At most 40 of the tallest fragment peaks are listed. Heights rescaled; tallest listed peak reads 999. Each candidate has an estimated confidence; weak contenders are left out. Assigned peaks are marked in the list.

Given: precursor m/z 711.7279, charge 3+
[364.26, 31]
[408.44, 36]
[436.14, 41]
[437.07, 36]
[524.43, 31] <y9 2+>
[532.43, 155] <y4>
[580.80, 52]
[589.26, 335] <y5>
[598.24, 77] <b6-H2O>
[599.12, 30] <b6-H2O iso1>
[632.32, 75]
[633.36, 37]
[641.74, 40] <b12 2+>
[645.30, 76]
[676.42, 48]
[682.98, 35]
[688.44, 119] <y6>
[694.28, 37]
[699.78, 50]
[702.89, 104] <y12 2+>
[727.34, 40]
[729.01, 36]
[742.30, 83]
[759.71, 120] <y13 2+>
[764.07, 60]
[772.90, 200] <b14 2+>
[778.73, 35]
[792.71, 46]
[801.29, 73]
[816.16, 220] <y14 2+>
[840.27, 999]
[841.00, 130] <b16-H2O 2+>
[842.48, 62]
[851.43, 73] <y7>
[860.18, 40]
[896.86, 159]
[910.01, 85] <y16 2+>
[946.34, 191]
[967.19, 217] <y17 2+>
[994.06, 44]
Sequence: SLNGMLINDKPVYVGPFLR
Confidence in the match: very strong, 99%
Other possibilities: none
PTMs: none
Calculated mass: 2132.1452 Da
Precursor error: +7.8 ppm
Explained intensity: 44%
Bond coverage: 10 of 18
Precursor neutral mass: 2132.162 Da
Order not fixed by the main ion series: S1-L2, G4-M5, N8-K10, P11-V12, P16-R19

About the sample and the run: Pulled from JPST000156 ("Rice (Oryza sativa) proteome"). Material from Oryza sativa was analysed. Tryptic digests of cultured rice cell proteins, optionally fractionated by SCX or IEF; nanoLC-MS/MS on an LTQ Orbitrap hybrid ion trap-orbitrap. The digesting enzyme was trypsin. These spectra were measured on LTQ Orbitrap. The fragment scans are low resolution (about ±0.5 m/z).